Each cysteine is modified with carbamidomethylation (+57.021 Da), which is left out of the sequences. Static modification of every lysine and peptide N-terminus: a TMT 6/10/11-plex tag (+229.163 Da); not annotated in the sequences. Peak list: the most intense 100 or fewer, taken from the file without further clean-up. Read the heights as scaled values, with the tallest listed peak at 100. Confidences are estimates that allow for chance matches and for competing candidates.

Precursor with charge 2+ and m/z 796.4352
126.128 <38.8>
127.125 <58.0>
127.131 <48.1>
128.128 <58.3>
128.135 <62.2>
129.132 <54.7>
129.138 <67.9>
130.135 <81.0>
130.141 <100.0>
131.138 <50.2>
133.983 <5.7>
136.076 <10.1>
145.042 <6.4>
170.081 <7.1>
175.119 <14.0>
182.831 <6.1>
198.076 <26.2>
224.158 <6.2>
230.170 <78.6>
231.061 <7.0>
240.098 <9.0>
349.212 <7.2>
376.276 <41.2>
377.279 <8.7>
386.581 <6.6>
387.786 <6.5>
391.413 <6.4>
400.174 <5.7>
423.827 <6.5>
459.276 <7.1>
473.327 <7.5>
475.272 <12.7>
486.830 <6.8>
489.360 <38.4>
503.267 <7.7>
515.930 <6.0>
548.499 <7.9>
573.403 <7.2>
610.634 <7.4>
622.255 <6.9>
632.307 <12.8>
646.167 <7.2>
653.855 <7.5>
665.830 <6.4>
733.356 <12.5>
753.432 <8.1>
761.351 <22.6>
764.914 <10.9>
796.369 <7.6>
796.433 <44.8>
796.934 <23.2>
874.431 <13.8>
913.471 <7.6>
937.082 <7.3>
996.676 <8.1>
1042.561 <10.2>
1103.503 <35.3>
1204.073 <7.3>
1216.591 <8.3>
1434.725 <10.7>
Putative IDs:
* GSEEELNDIK (secure, 99%)
Modifications: only the fixed ones | Monoisotopic mass: 1590.8507 Da | Cleavages seen: 6 of 9 | Protein match: DnaJ homolog subfamily C member 9 (Dnajc9, Q91WN1) | Residues: 122-131
Fragment assignments: 126.128 is reporter; 127.125 is reporter; 127.131 is reporter; 128.128 is reporter; 128.135 is reporter; 129.132 is reporter; 129.138 is reporter; 130.135 is reporter; 130.141 is reporter; 131.138 is reporter; 230.170 is intact tag; 376.276 is y1; 377.279 is y1 iso1; 475.272 is a3; 489.360 is y2; 503.267 is b3; 632.307 is b4; 733.356 is a5; 761.351 is b5; 796.433 is p 2+; 796.934 is p 2+ iso1; 874.431 is b6; 1103.503 is b8; 1216.591 is b9

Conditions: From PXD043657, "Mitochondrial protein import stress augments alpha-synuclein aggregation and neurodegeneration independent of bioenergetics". The biological source of the sample is Mus musculus. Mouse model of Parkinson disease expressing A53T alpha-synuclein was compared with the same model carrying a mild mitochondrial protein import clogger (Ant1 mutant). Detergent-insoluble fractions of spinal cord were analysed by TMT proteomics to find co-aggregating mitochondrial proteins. Experimental condition: material: spinal cord, Triton X-100 insoluble fraction; extract: 0.5% Triton X-100 insoluble fraction. The protein sample was treated with trypsin for digestion. Which instrument? Orbitrap Fusion Lumos.